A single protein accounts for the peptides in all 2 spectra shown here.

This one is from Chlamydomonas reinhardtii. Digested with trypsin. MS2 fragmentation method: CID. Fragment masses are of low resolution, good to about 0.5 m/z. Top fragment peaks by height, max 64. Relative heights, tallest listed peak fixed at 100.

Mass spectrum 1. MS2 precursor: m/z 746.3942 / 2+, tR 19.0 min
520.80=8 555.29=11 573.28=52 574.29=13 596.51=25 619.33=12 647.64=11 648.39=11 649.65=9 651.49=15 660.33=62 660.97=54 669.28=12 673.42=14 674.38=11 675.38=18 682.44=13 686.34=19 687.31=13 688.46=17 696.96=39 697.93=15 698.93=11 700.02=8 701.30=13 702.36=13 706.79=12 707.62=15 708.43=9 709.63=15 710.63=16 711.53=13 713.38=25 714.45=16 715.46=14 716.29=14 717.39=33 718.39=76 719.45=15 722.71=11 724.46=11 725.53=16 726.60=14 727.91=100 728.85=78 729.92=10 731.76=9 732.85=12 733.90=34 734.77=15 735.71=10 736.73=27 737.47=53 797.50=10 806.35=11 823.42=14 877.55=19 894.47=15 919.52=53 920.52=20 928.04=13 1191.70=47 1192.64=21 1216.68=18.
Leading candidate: GDKPSLAHIPAEEK
P(correct): 0.99
Matched peaks: y12++ at 660.33, b9 at 919.52, parent-H2O++ at 737.47, y5 at 573.28, y11 at 1191.70, y11++ at 596.51, y11 M+1 at 1192.64, b9 M+1 at 920.52, y6 at 686.34, b12 at 1216.68, y8 at 894.47, y7 at 823.42, y5 M+1 at 574.29, y5-H2O at 555.29, b8 at 806.35

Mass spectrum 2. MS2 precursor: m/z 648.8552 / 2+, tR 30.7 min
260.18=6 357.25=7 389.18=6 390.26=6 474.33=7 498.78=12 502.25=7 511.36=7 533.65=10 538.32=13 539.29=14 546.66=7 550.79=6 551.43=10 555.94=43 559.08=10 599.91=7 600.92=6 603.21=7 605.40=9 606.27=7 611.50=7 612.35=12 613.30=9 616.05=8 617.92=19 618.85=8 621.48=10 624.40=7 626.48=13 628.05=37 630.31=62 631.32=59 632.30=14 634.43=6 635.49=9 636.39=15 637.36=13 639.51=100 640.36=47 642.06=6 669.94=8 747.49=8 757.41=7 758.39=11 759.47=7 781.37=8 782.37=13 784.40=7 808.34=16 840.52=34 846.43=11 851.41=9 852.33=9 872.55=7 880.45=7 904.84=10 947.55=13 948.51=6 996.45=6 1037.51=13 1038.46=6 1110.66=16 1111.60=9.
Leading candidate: SVYTSKLEELK
P(correct): 0.99
Matched peaks: parent-H2O++ at 639.51, y5 at 631.32, y9++ at 555.94, y9 at 1110.66, y5 M+1 at 632.30, b5 at 538.32, y8 at 947.55, b9 at 1037.51, y7 at 846.43, y10++ at 605.40, y9 M+1 at 1111.60, a8 at 880.45, y8++ at 474.33, y2 at 260.18, y3 at 389.18, y8 M+1 at 948.51, b9 M+1 at 1038.46

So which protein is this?
Uncharacterized protein (CHLRE_16g677000v5, A0A2K3CVB0).

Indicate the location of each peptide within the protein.
SVYTSKLEELK (613-623), GDKPSLAHIPAEEK (659-672).

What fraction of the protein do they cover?
They cover 25 of 774 residues (3%).